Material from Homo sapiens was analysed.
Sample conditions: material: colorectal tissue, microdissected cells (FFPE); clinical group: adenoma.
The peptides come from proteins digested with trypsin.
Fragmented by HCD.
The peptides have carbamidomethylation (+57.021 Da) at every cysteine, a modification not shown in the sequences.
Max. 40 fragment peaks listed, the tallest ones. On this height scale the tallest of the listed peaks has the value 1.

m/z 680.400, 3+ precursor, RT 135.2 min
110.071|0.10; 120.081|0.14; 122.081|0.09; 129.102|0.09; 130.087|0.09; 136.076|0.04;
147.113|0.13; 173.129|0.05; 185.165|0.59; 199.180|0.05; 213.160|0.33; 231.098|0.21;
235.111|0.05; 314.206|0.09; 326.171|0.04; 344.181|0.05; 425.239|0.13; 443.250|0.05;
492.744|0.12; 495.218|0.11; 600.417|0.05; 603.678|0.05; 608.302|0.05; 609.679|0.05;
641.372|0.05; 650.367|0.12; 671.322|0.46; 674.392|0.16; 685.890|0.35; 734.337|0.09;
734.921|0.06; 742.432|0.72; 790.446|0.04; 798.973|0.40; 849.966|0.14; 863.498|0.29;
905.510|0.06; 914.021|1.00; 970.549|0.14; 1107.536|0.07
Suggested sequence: VLTEIIASRTPEELRAIK
Match confidence: high
Modified residues: none
Monoisotopic mass: 2038.1786 Da
Share of listed intensity explained: 75%
Order not shown by the fragments: S8-E13, L14-I17
Matched peaks: y16^2+ at 914.021 | y13^2+ at 742.432 | a2 at 185.165 | y14^2+ at 798.973 | y12^2+ at 685.890 | b2 at 213.160 | y15^2+ at 863.498 | int. TE at 231.098 | prec-H2O^3+ at 674.392 | y17^2+ at 970.549 | y1 at 147.113 | b4-H2O at 425.239 | y11^2+ at 650.367 | y1-H2O at 129.102 | b3 at 314.206 | y1-NH3 at 130.087 | y16-NH3^2+ at 905.510 | int. LTE at 344.181 | y5 at 600.417 | b4 at 443.250 | y11-H2O^2+ at 641.372 | y16^3+ at 609.679 | int. LTE-H2O at 326.171